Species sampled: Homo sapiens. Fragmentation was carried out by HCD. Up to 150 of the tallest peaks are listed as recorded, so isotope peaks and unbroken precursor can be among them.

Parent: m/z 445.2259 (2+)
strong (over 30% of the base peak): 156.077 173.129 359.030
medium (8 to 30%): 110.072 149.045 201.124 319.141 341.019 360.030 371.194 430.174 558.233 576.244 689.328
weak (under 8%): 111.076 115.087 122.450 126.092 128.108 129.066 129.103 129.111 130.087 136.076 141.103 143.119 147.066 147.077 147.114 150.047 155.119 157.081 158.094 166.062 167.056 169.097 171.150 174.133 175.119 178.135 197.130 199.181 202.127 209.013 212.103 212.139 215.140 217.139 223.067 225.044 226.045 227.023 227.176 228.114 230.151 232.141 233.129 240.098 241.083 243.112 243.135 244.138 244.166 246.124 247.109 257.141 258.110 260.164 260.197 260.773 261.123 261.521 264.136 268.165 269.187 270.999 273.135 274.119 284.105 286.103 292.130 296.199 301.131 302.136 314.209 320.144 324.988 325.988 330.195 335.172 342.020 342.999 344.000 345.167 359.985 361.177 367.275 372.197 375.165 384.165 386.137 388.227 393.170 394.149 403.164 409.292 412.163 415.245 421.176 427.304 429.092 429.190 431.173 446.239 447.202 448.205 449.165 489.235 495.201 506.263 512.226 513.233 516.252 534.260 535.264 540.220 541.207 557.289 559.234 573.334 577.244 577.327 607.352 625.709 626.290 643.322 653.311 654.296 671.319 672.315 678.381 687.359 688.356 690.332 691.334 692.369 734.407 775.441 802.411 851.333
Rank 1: SLLEQYH, 99%
PTMs: none
Formula: C40H60N10O13
Calculated mass: 888.4341 Da
Bond coverage: 6 of 6
Protein match: Beta-glucuronidase (GUSB, P08236)
Residues: 564-570
Residues whose order the peaks leave open: none
Annotated peaks:
m/z 156.077: y1 +H
m/z 319.141: y2 +Y
m/z 447.202: y3 +Q
m/z 576.244: y4 +E
m/z 689.328: y5 +L
m/z 345.167: y5++
m/z 802.411: y6 +L
m/z 201.124: b2 +SL
m/z 314.209: b3 +L
m/z 301.131: y2-H2O
m/z 429.190: y3-H2O
m/z 430.174: y3-NH3
m/z 558.233: y4-H2O
m/z 671.319: y5-H2O
m/z 296.199: b3-H2O
m/z 173.129: a2
m/z 199.181: int(LL-CO)
m/z 215.140: int(LE-CO)
m/z 227.176: int(LL)
m/z 240.098: int(EQ-H2O)
m/z 243.135: int(LE)
m/z 258.110: int(EQ)
m/z 264.136: int(QY-CO)
m/z 292.130: int(QY)
m/z 371.194: int(LEQ)
m/z 403.164: int(EQY-H2O)
m/z 421.176: int(EQY)
m/z 534.260: int(LEQY)
m/z 110.072: imm(H)
m/z 136.076: imm(Y)
m/z 111.076: imm(H) 13C
m/z 157.081: y1 13C
m/z 174.133: a2 13C
m/z 202.127: b2 13C
m/z 244.138: int(LE) 13C
m/z 302.136: y2-H2O 13C
m/z 320.144: y2 13C
m/z 372.197: int(LEQ) 13C
m/z 431.173: y3-NH3 13C
m/z 448.205: y3 13C
m/z 535.264: int(LEQY) 13C
m/z 559.234: y4-H2O 13C
m/z 577.244: y4 13C
m/z 690.332: y5 13C
m/z 691.334: y5 13C2